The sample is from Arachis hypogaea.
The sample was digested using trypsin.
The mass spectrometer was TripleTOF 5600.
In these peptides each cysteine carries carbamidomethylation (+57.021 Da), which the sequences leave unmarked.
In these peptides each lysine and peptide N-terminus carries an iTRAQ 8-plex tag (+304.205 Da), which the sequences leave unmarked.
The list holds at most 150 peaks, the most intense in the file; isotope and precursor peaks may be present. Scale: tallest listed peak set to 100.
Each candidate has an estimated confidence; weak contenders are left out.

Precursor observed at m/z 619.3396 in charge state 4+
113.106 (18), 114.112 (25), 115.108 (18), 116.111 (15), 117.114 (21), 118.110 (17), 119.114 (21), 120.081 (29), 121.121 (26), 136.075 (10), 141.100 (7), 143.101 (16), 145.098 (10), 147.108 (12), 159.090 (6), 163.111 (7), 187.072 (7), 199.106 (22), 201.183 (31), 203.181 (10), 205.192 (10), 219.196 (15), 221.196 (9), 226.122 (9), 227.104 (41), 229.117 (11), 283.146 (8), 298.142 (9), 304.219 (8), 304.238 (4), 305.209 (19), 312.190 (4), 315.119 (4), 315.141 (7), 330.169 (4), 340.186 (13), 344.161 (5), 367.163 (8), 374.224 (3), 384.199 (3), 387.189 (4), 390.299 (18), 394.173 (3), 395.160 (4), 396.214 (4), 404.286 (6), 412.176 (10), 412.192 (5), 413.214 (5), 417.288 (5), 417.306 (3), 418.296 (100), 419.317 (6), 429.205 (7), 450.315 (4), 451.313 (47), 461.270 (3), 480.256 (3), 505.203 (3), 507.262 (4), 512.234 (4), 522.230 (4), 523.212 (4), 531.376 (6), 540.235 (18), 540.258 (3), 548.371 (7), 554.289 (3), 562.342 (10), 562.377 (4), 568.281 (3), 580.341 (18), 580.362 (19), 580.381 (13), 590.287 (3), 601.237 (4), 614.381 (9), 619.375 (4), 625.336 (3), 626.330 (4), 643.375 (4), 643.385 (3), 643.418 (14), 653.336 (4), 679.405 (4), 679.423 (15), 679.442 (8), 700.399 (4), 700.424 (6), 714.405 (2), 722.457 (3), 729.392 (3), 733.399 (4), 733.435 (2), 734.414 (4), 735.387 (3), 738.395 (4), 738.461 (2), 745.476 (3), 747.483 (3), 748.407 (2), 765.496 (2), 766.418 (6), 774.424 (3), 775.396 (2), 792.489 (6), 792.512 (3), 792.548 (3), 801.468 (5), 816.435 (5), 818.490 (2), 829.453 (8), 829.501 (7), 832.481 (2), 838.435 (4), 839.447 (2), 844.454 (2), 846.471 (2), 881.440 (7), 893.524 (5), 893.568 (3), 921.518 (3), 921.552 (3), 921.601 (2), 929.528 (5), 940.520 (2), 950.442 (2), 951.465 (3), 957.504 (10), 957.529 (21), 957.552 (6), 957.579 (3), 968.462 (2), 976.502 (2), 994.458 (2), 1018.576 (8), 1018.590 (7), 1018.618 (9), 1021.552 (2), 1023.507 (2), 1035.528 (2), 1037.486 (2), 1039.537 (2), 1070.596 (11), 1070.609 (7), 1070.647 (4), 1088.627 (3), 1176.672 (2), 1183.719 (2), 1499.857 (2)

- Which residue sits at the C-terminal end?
  K = lysine.

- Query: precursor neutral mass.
  2473.329 Da, where the mass equals 4 times (m/z − 1.00728).

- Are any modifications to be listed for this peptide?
  The answer is no.

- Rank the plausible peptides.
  {"LPQGEQLLDSAPEIVEK": 0.99}

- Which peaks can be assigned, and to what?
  {"113.106": "tag reporter", "114.112": "tag reporter", "115.108": "tag reporter", "116.111": "tag reporter", "117.114": "tag reporter", "118.110": "tag reporter", "119.114": "tag reporter", "121.121": "tag reporter", "298.142": "internal-APE", "305.209": "intact tag", "340.186": "internal-PEI", "387.189": "internal-LDSA", "390.299": "a1", "412.176": "internal-PQGE", "418.296": "b1", "451.313": "y1", "461.270": "y5^2+", "540.235": "internal-PQGEQ", "562.342": "y2-H2O", "580.341": "y8-NH3^2+", "580.362": "y2", "643.418": "b3", "679.423": "y3", "700.424": "b4", "792.489": "y4", "801.468": "a5", "829.453": "b5", "921.552": "y5", "929.528": "a6", "940.520": "b6-NH3", "957.529": "b6", "1018.618": "y6", "1070.609": "b7", "1176.672": "y8", "1183.719": "b8", "1499.857": "y11-H2O"}

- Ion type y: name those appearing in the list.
  y1, y2, y3, y4, y5, y6 and y8.